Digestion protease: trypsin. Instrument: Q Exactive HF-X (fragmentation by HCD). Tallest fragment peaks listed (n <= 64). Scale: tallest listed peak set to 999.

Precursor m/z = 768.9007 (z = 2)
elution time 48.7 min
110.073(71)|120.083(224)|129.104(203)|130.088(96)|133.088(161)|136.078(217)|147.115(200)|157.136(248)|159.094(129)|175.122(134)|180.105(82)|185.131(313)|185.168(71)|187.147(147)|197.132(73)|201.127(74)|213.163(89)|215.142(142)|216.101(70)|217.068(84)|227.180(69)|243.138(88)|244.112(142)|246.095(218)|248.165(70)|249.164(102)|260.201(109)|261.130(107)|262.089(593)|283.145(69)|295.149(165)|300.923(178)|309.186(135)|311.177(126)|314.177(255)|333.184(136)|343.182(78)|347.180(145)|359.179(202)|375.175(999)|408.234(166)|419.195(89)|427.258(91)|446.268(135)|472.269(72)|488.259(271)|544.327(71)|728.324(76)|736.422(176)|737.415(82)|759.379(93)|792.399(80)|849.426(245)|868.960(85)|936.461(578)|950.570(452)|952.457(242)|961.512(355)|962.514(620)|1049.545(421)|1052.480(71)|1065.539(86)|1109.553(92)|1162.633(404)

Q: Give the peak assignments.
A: 147.12 is y1; 333.18 is y3; 446.27 is y4; 792.40 is y8; 849.43 is y9; 936.46 is y10; 1049.55 is y11; 1162.63 is y12; 262.09 is b2; 375.18 is b3; 488.26 is b4; 129.10 is y1-H2O; 130.09 is y1-NH3; 311.18 is b3-CH4SO; 347.18 is a3; 216.10 is GGT internal; 359.18 is GMIG internal

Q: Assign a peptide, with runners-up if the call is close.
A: M[+15.9949]NILISGGTGMIGEK
Confidence in the match: 0.99

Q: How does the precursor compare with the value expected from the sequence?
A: +11.8 ppm, based on a calculated m/z of 768.8917.

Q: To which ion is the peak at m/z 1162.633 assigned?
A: The peak at m/z 1162.633 is assigned to y12, which represents the last 12 residues (LISGGTGMIGEK), charge 1+.

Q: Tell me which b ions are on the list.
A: b2, b3 and b4.

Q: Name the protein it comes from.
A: Putative nucleotide- or NAD- binding protein (Epimerase family protein YfhF) (BTBSAS_260007, A0A2X0QIS7, Brochothrix thermosphacta), residues 1 to 15 (shared; other genes: 1).